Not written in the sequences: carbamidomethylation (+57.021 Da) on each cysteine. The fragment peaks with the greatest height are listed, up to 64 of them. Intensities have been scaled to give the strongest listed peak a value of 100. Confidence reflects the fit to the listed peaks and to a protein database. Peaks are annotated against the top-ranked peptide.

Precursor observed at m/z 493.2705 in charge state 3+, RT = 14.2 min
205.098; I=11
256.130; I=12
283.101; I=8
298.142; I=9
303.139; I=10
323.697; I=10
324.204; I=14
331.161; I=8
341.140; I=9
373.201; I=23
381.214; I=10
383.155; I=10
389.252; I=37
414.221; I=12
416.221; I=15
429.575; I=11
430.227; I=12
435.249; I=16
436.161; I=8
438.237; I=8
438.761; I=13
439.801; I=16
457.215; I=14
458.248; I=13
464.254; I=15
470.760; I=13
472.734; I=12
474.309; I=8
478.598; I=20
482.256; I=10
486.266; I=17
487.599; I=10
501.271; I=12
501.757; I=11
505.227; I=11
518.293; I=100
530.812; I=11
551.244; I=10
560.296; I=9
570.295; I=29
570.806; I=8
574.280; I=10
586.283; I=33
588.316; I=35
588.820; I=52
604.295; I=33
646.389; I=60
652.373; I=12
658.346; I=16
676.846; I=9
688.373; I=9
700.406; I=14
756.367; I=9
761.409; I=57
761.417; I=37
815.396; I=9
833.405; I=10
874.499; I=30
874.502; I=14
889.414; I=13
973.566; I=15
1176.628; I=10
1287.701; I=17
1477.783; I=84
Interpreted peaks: y3 +TIR at 389.25; y4 +E at 518.29; y5 +K at 646.39; y5++ at 323.70; y6 +D at 761.42; y6++ at 381.21; y7 +I at 874.50; y8 +V at 973.57; y9++ +S at 530.81; y10++ +N(+0.98) at 588.32; y11++ +K at 652.37; y11+++ at 435.25; y12+++ +S at 464.25; b5 at 505.23; b6 +V at 604.30; y4-NH3 at 501.27; b6-H2O at 586.28; precursor-NH3+++ at 487.60; precursor at 1477.78; internal-SKN(+0.98) at 331.16
Suggested sequence: SSKN(+0.98)SVIDKETIR [near certain, 98%]
Molecular formula: C61H108N18O24; Monoisotopic mass: 1476.7784 Da; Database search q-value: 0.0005; Protein match: Biotin carboxyl carrier protein of acetyl-CoA carboxylase (accB, Q57DK2); Location: 2-14; Measured neutral mass: 1476.790 Da

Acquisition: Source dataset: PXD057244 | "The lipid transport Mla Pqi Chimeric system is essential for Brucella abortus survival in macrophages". Organism of origin: Brucella abortus. Sample conditions: material: cell lysate; extract: Strep-tag affinity pull-down of MpcA (MagStrep XT beads). Digestion enzyme: trypsin. Spectra from timsTOF Pro.